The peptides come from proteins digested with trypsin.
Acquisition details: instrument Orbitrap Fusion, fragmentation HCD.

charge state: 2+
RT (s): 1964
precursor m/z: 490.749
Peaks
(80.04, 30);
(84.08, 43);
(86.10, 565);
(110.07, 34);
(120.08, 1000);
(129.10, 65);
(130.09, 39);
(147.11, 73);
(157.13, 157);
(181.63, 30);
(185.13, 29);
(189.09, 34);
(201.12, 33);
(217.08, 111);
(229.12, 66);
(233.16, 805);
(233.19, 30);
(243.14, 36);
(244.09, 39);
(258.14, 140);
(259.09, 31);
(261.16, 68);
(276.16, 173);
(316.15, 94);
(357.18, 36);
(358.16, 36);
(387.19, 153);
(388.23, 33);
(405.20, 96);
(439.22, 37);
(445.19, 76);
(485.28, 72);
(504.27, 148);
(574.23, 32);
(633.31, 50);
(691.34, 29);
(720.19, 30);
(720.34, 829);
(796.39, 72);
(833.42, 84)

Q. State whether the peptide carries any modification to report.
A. The answer is no.

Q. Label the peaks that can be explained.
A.
y1 +K 147.11
y2 +E 276.16
y3 +E 405.20
y4 +V 504.27
y5 +E 633.31
y6 +S 720.34
y7 +I 833.42
b2 +FI 261.16
y1-H2O 129.10
y1-NH3 130.09
y2-H2O 258.14
y3-H2O 387.19
a2 233.16
int(SE-CO) 189.09
int(IS) 201.12
int(SE) 217.08
int(EV) 229.12
int(EE) 259.09
int(SEV) 316.15
int(EVE) 358.16
int(SEVE) 445.19
K-NH3 immonium 84.08
L/I immonium 86.10
F immonium 120.08

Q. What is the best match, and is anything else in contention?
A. FISEVEEK
Confidence: confident

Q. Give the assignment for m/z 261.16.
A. It is b2 at m/z 261.16: the first 2 residues (FI), charge 1+.

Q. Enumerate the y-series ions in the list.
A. y1, y2, y3, y4, y5, y6 and y7.